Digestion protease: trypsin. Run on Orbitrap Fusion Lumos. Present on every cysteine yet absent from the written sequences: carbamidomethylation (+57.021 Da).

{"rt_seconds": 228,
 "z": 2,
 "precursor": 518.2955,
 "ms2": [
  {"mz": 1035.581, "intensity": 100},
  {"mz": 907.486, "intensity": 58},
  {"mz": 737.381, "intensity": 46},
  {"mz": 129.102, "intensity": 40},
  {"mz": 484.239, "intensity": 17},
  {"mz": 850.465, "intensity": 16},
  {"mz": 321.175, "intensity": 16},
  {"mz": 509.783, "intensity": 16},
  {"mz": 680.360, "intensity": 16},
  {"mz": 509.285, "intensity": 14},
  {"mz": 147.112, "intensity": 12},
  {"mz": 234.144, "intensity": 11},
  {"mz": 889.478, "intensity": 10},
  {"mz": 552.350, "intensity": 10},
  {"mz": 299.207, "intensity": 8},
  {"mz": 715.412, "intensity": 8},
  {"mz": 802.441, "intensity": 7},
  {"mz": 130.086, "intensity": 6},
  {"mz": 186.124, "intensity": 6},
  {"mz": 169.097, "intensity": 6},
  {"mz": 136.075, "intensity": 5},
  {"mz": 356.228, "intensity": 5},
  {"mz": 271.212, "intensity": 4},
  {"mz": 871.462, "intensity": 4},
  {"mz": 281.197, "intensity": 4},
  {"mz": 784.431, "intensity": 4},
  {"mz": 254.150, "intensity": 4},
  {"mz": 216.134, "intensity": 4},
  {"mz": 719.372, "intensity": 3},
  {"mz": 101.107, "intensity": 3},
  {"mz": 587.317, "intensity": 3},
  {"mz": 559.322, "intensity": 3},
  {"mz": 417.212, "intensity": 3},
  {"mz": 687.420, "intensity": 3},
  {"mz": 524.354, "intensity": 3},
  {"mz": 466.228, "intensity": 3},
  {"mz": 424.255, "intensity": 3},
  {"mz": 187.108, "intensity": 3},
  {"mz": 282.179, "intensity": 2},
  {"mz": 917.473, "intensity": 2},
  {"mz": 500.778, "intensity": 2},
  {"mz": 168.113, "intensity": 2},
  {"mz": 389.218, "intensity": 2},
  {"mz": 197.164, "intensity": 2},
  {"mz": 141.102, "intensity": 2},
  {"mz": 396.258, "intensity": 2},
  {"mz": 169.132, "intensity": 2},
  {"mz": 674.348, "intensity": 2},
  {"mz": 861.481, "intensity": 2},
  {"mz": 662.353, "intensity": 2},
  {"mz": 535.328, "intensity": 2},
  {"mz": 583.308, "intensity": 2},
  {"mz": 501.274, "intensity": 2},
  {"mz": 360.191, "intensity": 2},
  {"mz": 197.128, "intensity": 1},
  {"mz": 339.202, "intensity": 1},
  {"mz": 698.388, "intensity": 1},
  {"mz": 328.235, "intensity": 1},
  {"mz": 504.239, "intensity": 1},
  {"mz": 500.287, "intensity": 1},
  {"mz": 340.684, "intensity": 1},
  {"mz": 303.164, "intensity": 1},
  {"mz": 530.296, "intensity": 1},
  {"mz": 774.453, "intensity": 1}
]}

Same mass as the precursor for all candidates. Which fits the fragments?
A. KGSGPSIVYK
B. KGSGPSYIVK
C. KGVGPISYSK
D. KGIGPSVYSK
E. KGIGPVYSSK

Answer E: KGIGPVYSSK. Counting the matched b and y ions gives 5 for A, 5 for B, 9 for C, 13 for D and 17 for E.

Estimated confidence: 0.99
Peaks accounted for: y1 (147.112), y2 (234.144), y3 (321.175), y4 (484.239), y5 (583.308), y6 (680.360), y6^2+ (340.684), y7 (737.381), y8 (850.465), y9 (907.486), b2 (186.124), b3 (299.207), b4 (356.228), b6 (552.350), b7 (715.412), b8 (802.441), b9 (889.478), y1-18 (129.102), y1-17 (130.086), y2-18 (216.134), y3-18 (303.164), y4-18 (466.228), y6-18 (662.353), y7-18 (719.372), y7-18^2+ (360.191), b2-18 (168.113), b2-17 (169.097), b3-18 (281.197), b3-17 (282.179), b4-17 (339.202), b6-17 (535.328), b7-17 (698.388), b8-18 (784.431), b9-18 (871.462), a1 (101.107), a3 (271.212), a4 (328.235), a6 (524.354), a7 (687.420), a8 (774.453), a9 (861.481), parent-18^2+ (509.285), parent-17^2+ (509.783), parent (1035.581), int PV-28 (169.132), int PV (197.128), int GPV (254.150), int GPVY (417.212), imm(Y) (136.075)